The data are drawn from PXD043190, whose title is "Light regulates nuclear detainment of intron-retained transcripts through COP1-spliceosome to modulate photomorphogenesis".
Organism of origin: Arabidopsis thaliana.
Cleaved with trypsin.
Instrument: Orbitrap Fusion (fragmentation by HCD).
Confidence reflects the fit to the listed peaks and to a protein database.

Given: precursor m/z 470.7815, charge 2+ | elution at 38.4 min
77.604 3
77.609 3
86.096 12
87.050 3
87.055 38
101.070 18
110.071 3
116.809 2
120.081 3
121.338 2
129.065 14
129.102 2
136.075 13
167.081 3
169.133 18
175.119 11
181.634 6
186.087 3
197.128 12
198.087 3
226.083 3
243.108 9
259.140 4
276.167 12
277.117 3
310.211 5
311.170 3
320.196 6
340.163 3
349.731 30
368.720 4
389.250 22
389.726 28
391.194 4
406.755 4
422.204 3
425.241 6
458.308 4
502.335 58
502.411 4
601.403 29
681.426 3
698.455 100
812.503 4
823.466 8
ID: GANPVLITR 99%
Modifications: none | Explained intensity: 79% | Bond coverage: 7 of 8 | Neutral mass: 939.548 Da | Specificity: one end was not made by the enzyme | Order taken from the database: G1-A2
Annotated peaks:
m/z 86.096: immonium L/I
m/z 87.055: immonium N
m/z 101.070: a2
m/z 129.065: b2
m/z 169.133: internal-PV-CO
m/z 175.119: y1
m/z 186.087: internal-AN
m/z 197.128: internal-PV
m/z 226.083: b3-NH3
m/z 243.108: b3
m/z 259.140: y2-NH3
m/z 276.167: y2
m/z 310.211: internal-PVL
m/z 311.170: internal-NPV
m/z 340.163: b4
m/z 349.731: y6 2+
m/z 389.250: y3
m/z 406.755: y7 2+
m/z 422.204: b5-NH3
m/z 502.335: y4
m/z 601.403: y5
m/z 681.426: y6-NH3
m/z 698.455: y6
m/z 812.503: y7